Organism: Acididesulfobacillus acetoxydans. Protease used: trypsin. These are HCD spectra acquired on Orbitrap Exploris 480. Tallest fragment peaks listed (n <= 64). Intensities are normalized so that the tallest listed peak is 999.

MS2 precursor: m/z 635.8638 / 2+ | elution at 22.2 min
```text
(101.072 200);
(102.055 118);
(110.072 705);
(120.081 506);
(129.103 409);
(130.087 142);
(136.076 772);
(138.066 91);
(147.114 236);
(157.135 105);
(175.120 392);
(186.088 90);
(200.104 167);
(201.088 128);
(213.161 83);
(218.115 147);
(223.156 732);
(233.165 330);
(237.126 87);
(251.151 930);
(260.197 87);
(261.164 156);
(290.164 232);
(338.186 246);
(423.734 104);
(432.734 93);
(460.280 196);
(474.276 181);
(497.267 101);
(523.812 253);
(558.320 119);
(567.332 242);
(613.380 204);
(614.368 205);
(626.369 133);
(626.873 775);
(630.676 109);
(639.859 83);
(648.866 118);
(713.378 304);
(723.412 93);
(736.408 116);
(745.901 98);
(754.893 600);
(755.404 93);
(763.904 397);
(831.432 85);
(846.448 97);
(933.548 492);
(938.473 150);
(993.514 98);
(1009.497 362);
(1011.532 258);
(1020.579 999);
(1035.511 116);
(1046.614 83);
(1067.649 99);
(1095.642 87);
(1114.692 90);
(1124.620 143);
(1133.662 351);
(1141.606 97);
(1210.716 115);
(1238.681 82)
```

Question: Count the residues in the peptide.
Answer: 11 amino acid residues.

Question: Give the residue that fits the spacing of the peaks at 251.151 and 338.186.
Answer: Gap 87.035: serine (S), residue mass 87.032.

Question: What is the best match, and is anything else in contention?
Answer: HLSPLSQTFIK - 0.99

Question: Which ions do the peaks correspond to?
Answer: 147.11 -> y1+ +K, 260.20 -> y2+ +I, 723.41 -> y6+, 933.55 -> y8+ +PL, 1020.58 -> y9+ +S, 1133.66 -> y10+ +L, 567.33 -> y10++, 251.15 -> b2+ +HL, 338.19 -> b3+ +S, 432.73 -> b8++, 1011.53 -> b9+ +F, 1124.62 -> b10+ +I, 129.10 -> y1-H2O+, 130.09 -> y1-NH3+, 846.45 -> b8-H2O+, 423.73 -> b8-H2O++, 993.51 -> b9-H2O+, 497.27 -> b9-H2O++, 223.16 -> a2+, 101.07 -> imm Q, 110.07 -> imm H, 120.08 -> imm F

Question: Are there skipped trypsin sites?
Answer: No, none.

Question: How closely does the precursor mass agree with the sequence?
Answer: We calculate m/z 635.8613, so the error is +3.9 ppm.